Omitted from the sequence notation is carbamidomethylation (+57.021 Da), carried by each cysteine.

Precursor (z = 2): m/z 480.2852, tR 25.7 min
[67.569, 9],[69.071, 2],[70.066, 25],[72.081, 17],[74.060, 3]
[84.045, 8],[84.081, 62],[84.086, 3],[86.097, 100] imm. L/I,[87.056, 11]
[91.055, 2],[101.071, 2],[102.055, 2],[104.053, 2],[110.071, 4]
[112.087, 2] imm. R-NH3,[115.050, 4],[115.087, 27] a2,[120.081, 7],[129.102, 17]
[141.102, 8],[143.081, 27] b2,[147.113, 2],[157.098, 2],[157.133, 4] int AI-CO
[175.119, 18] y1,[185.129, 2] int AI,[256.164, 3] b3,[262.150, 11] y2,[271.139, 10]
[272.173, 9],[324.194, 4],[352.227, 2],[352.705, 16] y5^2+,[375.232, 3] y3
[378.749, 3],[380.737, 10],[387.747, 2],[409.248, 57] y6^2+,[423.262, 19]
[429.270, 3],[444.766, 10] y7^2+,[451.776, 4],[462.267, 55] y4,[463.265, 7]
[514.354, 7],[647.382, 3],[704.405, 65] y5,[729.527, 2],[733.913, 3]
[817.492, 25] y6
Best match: AAIK[+114.0429]SLSR, confident, 99%
Chemical formula: C40H74N14O13 | Calculated monoisotopic mass: 958.5560 Da | Mass error: -0.1 ppm | Cleavages seen: 7 of 7 | Protein match: 26S proteasome non-ATPase regulatory subunit 5 (Psmd5, Q8BJY1) | Residues: 144-151 | Organism: Mus musculus | Order not fixed by the main ion series: none

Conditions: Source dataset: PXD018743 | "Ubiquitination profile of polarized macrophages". Source species: Mus musculus. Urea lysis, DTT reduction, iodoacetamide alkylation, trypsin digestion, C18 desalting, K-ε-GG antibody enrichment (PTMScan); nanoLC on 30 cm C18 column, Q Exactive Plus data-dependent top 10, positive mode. Recorded for this sample: material: macrophages; treatment: vehicle (PBS); extract: K-ε-GG ubiquitin remnant peptide enrichment. Proteolytic enzyme: trypsin. These are HCD spectra.